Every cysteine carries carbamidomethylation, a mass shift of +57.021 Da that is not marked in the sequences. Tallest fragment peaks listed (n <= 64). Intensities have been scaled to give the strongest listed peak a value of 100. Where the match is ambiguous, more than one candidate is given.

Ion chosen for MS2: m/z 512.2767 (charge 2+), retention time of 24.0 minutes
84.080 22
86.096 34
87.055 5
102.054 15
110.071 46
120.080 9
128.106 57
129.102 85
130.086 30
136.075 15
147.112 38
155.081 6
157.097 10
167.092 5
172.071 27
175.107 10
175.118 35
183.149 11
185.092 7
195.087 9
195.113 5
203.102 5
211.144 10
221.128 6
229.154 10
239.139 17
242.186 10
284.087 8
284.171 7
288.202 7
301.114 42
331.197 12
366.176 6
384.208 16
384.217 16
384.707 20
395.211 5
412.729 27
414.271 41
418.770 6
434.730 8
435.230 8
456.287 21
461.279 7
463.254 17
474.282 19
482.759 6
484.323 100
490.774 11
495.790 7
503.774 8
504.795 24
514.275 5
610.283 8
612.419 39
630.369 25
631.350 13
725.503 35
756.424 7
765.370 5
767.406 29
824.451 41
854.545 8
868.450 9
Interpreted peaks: 84.080 -> imm. K-NH3; 86.096 -> imm. L/I; 102.054 -> imm. E; 110.071 -> imm. H; 128.106 -> a1; 129.102 -> y1-H2O; 130.086 -> y1-NH3; 147.112 -> y1; 229.154 -> a2; 239.139 -> b2-H2O; 242.186 -> y2-H2O; 384.208 -> y7++; 414.271 -> y4; 434.730 -> y8++; 435.230 -> y8++ 13C; 610.283 -> b5; 767.406 -> y7; 868.450 -> y8
ID: (+42.01)-ITHSEPGIK
Reliability: 70%
Observed mass: 1022.539 Da

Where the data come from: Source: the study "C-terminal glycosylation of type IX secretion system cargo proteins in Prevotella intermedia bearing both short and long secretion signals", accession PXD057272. The sample originates from Prevotella intermedia ATCC 25611 = DSM 20706. Experimental condition: strain: ATCC 25611; medium: brain-heart infusion and tryptic soy broth with hemin, vitamin K and cysteine; time: 24 h growth. Peptides were produced with trypsin as the protease. Instrument | Orbitrap Fusion Lumos.